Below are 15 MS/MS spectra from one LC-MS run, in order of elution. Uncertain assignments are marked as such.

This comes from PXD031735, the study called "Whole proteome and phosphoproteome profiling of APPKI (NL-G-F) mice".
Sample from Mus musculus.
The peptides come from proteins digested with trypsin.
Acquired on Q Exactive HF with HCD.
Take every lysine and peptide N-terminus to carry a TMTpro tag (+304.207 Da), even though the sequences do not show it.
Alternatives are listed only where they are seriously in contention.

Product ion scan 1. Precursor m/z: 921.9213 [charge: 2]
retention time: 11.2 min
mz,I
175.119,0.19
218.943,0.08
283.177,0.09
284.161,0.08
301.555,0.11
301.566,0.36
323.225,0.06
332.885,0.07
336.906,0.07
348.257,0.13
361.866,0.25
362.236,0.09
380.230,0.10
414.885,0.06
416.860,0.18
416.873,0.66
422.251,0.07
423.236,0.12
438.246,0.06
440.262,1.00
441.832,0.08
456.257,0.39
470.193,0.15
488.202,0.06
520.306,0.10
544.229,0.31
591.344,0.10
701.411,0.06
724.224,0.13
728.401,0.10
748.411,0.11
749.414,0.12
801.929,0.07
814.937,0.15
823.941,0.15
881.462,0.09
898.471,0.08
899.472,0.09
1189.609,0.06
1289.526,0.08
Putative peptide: GASAHTS[+79.9663]PQT[+79.9663]PPAR selected as M+1, probability 70%; GASAHT[+79.9663]SPQT[+79.9663]PPAR selected as M+1, probability 15%; something unlisted, probability 15%
The site of the modification is ambiguous.
Matched peaks (best match):
ion	m/z
y1	175.12
y4	440.26
b1	362.24
b3	520.31
b4	591.34
b5	728.40
y4-H2O	422.25
y4-NH3	423.24
y7-H3PO4	748.41
b7-H3PO4	898.47
y7-H3PO4 M+1	749.41
b7-H3PO4 M+1	899.47

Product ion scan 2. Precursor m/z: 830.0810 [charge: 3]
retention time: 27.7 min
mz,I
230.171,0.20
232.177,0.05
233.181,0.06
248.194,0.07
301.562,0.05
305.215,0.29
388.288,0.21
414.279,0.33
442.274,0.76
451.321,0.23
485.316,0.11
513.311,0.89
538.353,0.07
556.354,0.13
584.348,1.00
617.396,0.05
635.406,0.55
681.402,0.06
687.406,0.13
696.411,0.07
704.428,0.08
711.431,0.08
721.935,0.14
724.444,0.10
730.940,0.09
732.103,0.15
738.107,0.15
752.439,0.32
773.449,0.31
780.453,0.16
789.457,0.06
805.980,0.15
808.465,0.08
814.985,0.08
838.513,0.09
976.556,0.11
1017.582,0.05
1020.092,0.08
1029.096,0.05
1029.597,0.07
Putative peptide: HAAPAPS[+79.9663]AKS[+79.9663]S[+79.9663]PSK, probability 95%
Precursor error: +2.6 ppm
Matched peaks:
ion	m/z
y1	451.32
y2	538.35
y3	635.41
b1	442.27
b2	513.31
b3	584.35
b4	681.40
b5	752.44
y3-H2O	617.40
y4-H3PO4	704.43
b9-H3PO4^2+	711.43
a1	414.28
a2	485.32
a3	556.35
a5	724.44
tag ion	305.22

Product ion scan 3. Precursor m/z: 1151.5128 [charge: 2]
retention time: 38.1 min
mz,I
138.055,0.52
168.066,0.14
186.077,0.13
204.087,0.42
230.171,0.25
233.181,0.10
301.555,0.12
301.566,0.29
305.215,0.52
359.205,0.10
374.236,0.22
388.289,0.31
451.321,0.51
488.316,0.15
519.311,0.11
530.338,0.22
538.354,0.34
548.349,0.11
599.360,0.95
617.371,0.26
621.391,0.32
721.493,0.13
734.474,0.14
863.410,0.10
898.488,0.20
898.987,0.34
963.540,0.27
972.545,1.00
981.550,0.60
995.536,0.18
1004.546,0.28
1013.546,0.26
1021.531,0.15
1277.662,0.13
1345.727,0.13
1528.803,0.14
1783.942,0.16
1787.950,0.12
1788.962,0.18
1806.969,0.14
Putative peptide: SRS[+79.9663]PS[+79.9663]TES[+79.9663]QLM[+15.9949]SK, probability 30%; SRS[+79.9663]PS[+79.9663]T[+79.9663]ESQLM[+15.9949]SK, probability 25%; SRS[+79.9663]PST[+79.9663]ES[+79.9663]QLM[+15.9949]SK, probability 15%; something unlisted, probability 30%
The site of the modification is ambiguous.
Matched peaks (best match):
ion	m/z
y1	451.32
y2	538.35
b2	548.35
y3-CH4SO	621.39
y4-CH4SO	734.47
y6-H3PO4	995.54
b2-H2O	530.34
b3-H3PO4	617.37
tag ion	305.22

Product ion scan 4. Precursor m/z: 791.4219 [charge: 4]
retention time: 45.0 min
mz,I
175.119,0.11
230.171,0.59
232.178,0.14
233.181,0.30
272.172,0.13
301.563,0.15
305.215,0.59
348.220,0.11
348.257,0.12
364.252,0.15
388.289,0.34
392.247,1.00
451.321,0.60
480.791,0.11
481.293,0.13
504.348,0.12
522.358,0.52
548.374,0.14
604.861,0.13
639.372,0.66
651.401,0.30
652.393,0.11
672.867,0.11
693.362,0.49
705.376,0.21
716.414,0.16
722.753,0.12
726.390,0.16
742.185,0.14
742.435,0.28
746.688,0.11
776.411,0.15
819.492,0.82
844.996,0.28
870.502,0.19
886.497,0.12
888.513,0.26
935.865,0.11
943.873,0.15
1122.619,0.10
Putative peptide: SPSEAKS[+79.9663]PAEAKS[+79.9663]PAEAK selected as M+1, probability 99%
Matched peaks:
ion	m/z
y1	451.32
y2	522.36
y3	651.40
y5	819.49
y17^4+	693.36
b1	392.25
b4	705.38
b5	776.41
b6^2+	604.86
y2-H2O	504.35
y6-H3PO4	888.51
y11-H3PO4^2+	845.00
b7-H3PO4^2+	639.37
a1	364.25
tag ion	305.22

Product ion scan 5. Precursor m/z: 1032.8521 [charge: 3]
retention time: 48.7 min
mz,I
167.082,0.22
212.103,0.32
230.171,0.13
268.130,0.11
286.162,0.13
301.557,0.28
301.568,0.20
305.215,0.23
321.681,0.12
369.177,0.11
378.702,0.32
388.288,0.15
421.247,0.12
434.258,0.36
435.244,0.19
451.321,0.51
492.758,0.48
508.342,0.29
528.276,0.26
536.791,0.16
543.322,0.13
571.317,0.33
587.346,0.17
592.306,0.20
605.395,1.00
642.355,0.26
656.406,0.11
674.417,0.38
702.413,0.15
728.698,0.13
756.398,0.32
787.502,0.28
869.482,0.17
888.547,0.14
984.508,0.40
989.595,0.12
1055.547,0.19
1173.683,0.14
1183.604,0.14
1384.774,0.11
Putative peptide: EHANIDAQSGSQAPNPSTTIS[+79.9663]PGK selected as M+1, probability 98%
Matched peaks:
ion	m/z
y1	451.32
y2	508.34
y3	605.40
b1	434.26
b2	571.32
b2^2+	286.16
b3	642.36
b3^2+	321.68
b4	756.40
b4^2+	378.70
b5	869.48
b5^2+	435.24
b6	984.51
b6^2+	492.76
b7	1055.55
b7^2+	528.28
b8	1183.60
b8^2+	592.31
y4-H3PO4	674.42
y5-H3PO4	787.50
y6-H3PO4	888.55
y7-H3PO4	989.60
y9-H3PO4	1173.68
y9-H3PO4^2+	587.35
y11-H3PO4	1384.77
a2	543.32
int. PN	212.10
tag ion	305.22

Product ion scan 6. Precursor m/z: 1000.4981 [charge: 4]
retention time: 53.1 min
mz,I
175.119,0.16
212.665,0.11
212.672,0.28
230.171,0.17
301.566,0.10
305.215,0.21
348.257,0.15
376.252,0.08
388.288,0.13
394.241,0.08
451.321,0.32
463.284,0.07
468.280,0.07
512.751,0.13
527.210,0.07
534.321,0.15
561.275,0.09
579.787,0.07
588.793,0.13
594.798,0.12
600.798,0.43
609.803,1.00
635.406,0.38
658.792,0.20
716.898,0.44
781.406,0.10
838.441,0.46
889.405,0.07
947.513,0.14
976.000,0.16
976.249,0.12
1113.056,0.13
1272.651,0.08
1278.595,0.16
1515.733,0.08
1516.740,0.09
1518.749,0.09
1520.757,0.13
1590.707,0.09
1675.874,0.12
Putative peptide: ASAPRPPPAPADGADPAPVEESEARPDGEGS[+79.9663]PSK selected as M+1, probability 90%
Matched peaks:
ion	m/z
y1	451.32
y3	635.41
b1	376.25
b2	463.28
b3	534.32
b5^2+	394.24
b12^2+	716.90
b15	1675.87
b15^2+	838.44
y7-H3PO4	947.51
y19-H3PO4^2+	1113.06
a1	348.26
int. PADGAD	527.21
tag ion	305.22

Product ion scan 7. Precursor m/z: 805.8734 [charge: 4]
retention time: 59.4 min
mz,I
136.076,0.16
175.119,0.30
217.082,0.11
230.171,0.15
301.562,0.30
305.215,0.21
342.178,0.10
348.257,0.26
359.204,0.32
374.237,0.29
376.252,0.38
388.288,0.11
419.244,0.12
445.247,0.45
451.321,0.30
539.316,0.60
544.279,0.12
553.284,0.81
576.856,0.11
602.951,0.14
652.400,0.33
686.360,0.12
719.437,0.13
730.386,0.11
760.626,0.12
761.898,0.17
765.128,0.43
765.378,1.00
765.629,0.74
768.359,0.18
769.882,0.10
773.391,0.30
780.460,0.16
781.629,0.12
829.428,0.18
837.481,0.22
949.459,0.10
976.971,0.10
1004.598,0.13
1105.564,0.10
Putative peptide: AYLQGVAEDRDYM[+15.9949]S[+79.9663]DSEVSSTRPSR selected as M+1, probability 45%; AYLQGVAEDRDY[+79.9663]M[+15.9949]SDSEVSSTRPSR selected as M+1, probability 40%; something unlisted, probability 15%
The site of the modification is ambiguous.
Matched peaks (best match):
ion	m/z
y1	175.12
y3	359.20
y8^2+	445.25
y10	1105.56
y10^2+	553.28
b1	376.25
b2	539.32
b3	652.40
b4	780.46
b5	837.48
b11^2+	761.90
y3-NH3	342.18
y6-NH3	686.36
y7-NH3	773.39
y10-H2O^2+	544.28
a1	348.26
int. SE	217.08
imm Y	136.08
tag ion	305.22

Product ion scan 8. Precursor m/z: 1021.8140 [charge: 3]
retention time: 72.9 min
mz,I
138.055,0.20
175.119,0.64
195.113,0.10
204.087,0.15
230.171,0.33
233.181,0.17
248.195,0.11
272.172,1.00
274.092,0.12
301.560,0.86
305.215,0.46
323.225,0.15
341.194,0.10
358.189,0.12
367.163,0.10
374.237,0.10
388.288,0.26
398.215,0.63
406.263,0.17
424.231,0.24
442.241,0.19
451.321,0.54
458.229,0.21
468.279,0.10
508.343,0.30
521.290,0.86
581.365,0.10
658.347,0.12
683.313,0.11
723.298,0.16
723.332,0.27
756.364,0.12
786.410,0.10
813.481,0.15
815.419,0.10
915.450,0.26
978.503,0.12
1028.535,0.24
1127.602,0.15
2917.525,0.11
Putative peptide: TDHGAEIVYKS[+79.9663]PVVS[+79.9663]GDTS[+79.9663]PR, probability 55%; TDHGAEIVY[+79.9663]KS[+79.9663]PVVSGDTS[+79.9663]PR, probability 25%; TDHGAEIVY[+79.9663]KSPVVS[+79.9663]GDTS[+79.9663]PR, probability 15%
The site of the modification is ambiguous.
Matched peaks (best match):
ion	m/z
y1	175.12
y2	272.17
b1	406.26
b2	521.29
b3	658.35
b4^2+	358.19
b5	786.41
b6	915.45
b6^2+	458.23
b7	1028.54
b8	1127.60
y3-H3PO4	341.19
y4-H3PO4	442.24
tag ion	305.22

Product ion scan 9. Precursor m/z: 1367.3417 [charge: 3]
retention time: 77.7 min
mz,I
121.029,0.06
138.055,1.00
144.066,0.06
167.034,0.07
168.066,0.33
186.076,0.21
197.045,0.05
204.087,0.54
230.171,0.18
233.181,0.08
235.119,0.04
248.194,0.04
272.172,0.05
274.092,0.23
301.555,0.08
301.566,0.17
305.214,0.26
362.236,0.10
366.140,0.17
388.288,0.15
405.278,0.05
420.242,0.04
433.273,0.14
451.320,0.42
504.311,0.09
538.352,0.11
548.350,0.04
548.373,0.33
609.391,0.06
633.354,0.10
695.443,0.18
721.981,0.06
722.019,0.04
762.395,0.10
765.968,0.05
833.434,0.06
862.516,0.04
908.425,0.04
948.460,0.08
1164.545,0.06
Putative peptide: GAAEEADS[+79.9663]EDS[+79.9663]DAEEKPVKQEDFPK selected as M+2, probability 90%
Matched peaks:
ion	m/z
y1	451.32
y2	548.37
y3	695.44
b1	362.24
b2	433.27
b3	504.31
b4	633.35
b5	762.40
b6	833.43
b7	948.46
a2	405.28
tag ion	305.21

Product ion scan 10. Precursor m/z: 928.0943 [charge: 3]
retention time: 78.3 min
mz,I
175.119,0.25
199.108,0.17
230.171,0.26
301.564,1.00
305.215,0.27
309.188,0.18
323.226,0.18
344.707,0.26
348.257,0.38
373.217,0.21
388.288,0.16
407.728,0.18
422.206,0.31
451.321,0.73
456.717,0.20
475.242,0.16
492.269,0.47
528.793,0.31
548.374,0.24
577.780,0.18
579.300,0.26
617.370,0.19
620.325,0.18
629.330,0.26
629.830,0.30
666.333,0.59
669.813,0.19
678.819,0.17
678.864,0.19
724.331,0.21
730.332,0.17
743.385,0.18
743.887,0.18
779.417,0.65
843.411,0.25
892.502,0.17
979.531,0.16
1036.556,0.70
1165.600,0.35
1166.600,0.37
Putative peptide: RSS[+79.9663]AGS[+79.9663]LESNVEGSIISSPHM[+15.9949]R selected as M+1, probability 65%; RS[+79.9663]SAGS[+79.9663]LESNVEGSIISSPHM[+15.9949]R selected as M+1, probability 20%; something unlisted, probability 15%
The site of the modification is ambiguous.
Matched peaks (best match):
ion	m/z
y1	175.12
y6	730.33
b5	843.41
b5^2+	422.21
y4-CH4SO	492.27
y5-CH4SO	579.30
y6-CH4SO	666.33
y7-CH4SO	779.42
y8-CH4SO	892.50
y9-CH4SO	979.53
y10-CH4SO	1036.56
y11-CH4SO	1165.60
b3-H3PO4	617.37
b3-H3PO4^2+	309.19
b4-H3PO4^2+	344.71
b5-H3PO4^2+	373.22
b6-H3PO4^2+	456.72
b8-H3PO4^2+	577.78
tag ion	305.22
y11-CH4SO M+1	1166.60

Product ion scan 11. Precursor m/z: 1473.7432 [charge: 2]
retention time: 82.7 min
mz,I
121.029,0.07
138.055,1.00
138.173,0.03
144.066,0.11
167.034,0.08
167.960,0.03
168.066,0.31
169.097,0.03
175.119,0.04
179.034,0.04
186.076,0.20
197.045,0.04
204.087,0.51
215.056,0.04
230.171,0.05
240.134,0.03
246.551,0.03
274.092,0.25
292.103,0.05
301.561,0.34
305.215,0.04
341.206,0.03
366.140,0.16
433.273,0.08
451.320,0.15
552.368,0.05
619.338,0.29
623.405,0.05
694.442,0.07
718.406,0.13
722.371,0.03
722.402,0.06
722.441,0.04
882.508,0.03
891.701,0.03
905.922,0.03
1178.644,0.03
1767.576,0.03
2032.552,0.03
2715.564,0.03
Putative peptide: QADVPAAVTDAAATT[+79.9663]PAAEDAATK selected as M+2, probability 45%; QADVPAAVT[+79.9663]DAAATTPAAEDAATK selected as M+2, probability 20%; QADVPAAVTDAAAT[+79.9663]TPAAEDAATK selected as M+2, probability 20%
The site of the modification is ambiguous.
Matched peaks (best match):
ion	m/z
y1	451.32
y2	552.37
y3	623.41
y4	694.44
b1	433.27
b3	619.34
b4	718.41
tag ion	305.22

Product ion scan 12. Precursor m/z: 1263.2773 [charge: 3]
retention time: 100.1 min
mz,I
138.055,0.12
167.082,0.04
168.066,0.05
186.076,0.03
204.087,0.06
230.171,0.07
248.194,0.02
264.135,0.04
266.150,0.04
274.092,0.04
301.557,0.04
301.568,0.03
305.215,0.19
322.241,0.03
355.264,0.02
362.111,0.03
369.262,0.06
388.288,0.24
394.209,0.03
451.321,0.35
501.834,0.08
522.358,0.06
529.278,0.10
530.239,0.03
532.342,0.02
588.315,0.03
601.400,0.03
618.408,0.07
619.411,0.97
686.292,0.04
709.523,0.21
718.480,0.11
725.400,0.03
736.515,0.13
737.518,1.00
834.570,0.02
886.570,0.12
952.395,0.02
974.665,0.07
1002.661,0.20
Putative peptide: KPPAPPS[+79.9663]PVQS[+79.9663]QS[+79.9663]PSTNWS[+79.9663]PAVPAK, probability 20%; KPPAPPS[+79.9663]PVQSQS[+79.9663]PS[+79.9663]TNWS[+79.9663]PAVPAK, probability 20%; KPPAPPS[+79.9663]PVQSQS[+79.9663]PST[+79.9663]NWS[+79.9663]PAVPAK, probability 15%; KPPAPPS[+79.9663]PVQS[+79.9663]QSPS[+79.9663]TNWS[+79.9663]PAVPAK, probability 5%; something unlisted, probability 40%
The site of the modification is ambiguous.
Matched peaks (best match):
ion	m/z
y1	451.32
y2	522.36
y3	619.41
y4	718.48
y6	886.57
b1	737.52
b1^2+	369.26
b2	834.57
b4	1002.66
b4^2+	501.83
y3-H2O	601.40
a1	709.52
a4	974.67
int. PPA	266.15
int. PPS[+79.9663]	362.11
int. PPS[+79.9663]PVQ	686.29
tag ion	305.22

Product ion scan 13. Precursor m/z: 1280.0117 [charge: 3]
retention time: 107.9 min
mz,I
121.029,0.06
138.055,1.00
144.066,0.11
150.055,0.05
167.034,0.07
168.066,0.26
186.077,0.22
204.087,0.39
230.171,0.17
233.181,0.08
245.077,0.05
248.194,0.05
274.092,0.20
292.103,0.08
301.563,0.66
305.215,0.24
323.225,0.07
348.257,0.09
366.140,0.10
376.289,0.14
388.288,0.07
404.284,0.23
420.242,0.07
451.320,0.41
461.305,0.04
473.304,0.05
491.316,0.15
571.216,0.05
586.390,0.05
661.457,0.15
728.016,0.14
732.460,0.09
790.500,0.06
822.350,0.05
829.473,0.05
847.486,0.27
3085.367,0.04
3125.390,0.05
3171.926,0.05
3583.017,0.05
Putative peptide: VSLQDPS[+79.9663]ALATSKESS[+79.9663]KDEEPLK selected as M+2, probability 20%; VSLQDPS[+79.9663]ALATSKES[+79.9663]SKDEEPLK selected as M+2, probability 20%; VSLQDPS[+79.9663]ALATS[+79.9663]KESSKDEEPLK selected as M+2, probability 20%; VSLQDPS[+79.9663]ALAT[+79.9663]SKESSKDEEPLK selected as M+2, probability 15%; something unlisted, probability 25%
The site of the modification is ambiguous.
Matched peaks (best match):
ion	m/z
y1	451.32
y3	661.46
y4	790.50
b1	404.28
b2	491.32
b4	732.46
b5	847.49
b2-H2O	473.30
b3-H2O	586.39
b5-H2O	829.47
a1	376.29
tag ion	305.22

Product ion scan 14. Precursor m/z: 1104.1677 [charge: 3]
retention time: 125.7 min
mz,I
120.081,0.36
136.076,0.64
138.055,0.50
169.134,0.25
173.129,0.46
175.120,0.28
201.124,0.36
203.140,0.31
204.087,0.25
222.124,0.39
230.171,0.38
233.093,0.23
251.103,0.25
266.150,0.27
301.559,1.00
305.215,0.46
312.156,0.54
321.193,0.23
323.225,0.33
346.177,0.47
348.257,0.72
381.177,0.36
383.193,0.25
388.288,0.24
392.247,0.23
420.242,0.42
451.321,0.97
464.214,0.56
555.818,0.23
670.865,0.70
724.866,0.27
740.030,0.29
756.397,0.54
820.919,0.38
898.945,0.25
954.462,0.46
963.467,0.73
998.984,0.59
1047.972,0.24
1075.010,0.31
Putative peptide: DKEETEGNESS[+79.9663]EATS[+79.9663]PVNAIYSLA selected as M+1, probability 25%; DKEETEGNES[+79.9663]SEATS[+79.9663]PVNAIYSLA selected as M+1, probability 25%; DKEETEGNES[+79.9663]SEAT[+79.9663]SPVN[+0.9840]AIYSLA, probability 10%; DKEETEGNESS[+79.9663]EATSPVNAIY[+79.9663]SLA selected as M+1, probability 5%; something unlisted, probability 35%
Matched peaks (best match):
ion	m/z
y2	203.14
b1	420.24
b4^2+	555.82
b6^2+	670.87
b8^2+	756.40
b9^2+	820.92
b13^2+	1047.97
b11-H3PO4^2+	898.95
b12-H3PO4^2+	963.47
b13-H3PO4^2+	998.98
a1	392.25
imm Y	136.08
tag ion	305.22

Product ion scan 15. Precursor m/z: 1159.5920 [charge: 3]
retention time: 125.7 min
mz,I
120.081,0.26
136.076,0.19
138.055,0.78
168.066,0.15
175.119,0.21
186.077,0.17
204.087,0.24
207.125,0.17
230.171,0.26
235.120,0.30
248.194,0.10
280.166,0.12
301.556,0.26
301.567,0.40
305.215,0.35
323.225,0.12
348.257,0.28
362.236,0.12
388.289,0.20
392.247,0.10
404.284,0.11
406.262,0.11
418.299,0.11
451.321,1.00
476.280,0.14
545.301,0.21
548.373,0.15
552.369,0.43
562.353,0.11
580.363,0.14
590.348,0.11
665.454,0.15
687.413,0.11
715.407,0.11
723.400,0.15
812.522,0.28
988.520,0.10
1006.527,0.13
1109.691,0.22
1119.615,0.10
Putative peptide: GNS[+79.9663]GLGFSIAGGTDNPHIGDDPSIFITK selected as M+1, probability 80%; something unlisted, probability 20%
Matched peaks:
ion	m/z
y1	451.32
y2	552.37
y3	665.45
y4	812.52
y7	1109.69
b1	362.24
b2	476.28
b3-H3PO4	545.30
b5-H3PO4	715.41
b8-H3PO4	1006.53
b9-H3PO4	1119.62
imm F	120.08
tag ion	305.22